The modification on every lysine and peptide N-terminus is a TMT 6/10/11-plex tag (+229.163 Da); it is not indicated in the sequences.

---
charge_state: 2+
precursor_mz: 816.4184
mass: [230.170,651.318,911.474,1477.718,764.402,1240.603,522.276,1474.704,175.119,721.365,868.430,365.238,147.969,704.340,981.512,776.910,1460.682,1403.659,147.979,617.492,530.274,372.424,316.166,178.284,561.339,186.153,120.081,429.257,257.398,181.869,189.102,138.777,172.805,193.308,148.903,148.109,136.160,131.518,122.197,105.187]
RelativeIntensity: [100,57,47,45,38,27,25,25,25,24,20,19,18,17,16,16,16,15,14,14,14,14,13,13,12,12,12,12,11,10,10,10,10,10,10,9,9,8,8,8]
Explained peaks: y1 at 175.119; y7 at 721.365; y8 at 868.430; y9 at 981.512; b2 at 522.276; b3 at 651.318; b4 at 764.402; b5 at 911.474; y7-NH3 at 704.340; a1 at 365.238; int(FPA) at 316.166; immonium F at 120.081; intact tag at 230.170
Interpretation: YEELFPAFSGSR (0.90)
Chemical formula: C73[13C]4H111N16[15N]O22 | Error: +1.7 ppm | Matched intensity: 52% | Bond coverage: 5 of 11 | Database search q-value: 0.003 | Protein: NSF attachment protein alpha (NAPA, A0A8C0MUQ6) | Taxon: Canis lupus

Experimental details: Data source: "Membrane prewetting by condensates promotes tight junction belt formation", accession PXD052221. Taxon: Canis lupus familiaris. APEX2 biotin-phenol labelling, SP3 digestion with trypsin, TMT10plex labelling, high-pH fractionation into 6 fractions, nanoLC on Orbitrap Fusion Lumos, data-dependent acquisition. Recorded for this sample: strain: MDCK-II. Proteolysis was carried out with trypsin. The instrument in this experiment was Orbitrap Fusion Lumos.